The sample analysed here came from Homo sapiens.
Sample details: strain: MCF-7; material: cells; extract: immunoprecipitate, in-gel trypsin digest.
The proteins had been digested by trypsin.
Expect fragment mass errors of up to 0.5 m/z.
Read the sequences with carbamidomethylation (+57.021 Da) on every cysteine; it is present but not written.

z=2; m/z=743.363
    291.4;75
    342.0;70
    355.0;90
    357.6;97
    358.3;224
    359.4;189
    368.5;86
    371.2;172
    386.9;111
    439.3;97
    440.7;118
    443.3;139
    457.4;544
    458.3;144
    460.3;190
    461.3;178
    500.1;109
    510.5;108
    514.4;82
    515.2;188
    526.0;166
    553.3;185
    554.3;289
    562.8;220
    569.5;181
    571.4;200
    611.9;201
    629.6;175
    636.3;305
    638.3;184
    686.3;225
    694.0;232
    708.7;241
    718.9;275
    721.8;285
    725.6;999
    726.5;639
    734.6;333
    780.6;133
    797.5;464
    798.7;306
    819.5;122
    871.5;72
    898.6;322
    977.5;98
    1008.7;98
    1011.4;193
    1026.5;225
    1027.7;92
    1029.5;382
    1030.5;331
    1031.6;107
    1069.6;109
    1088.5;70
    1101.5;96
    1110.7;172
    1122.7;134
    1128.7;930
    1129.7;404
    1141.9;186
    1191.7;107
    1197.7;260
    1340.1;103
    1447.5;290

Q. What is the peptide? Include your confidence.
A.
1. SGAEDQTPKDVPNK (near certain, 99%)

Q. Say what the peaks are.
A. [(358.3, "y3 +PNK"), (457.4, "y4 +V"), (797.5, "y7 +PKD"), (898.6, "y8 +T"), (1026.5, "y9 +Q"), (636.3, "y11++ +ED"), (460.3, "b5"), (1029.5, "b10"), (1128.7, "b11 +V"), (439.3, "y4-H2O"), (1110.7, "b11-H2O"), (1197.7, "a12"), (734.6, "prec-H2O++"), (458.3, "y4 M+1"), (798.7, "y7 M+1"), (1129.7, "b11 M+1")]

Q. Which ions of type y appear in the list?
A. y3, y4, y7, y8, y9 and y11.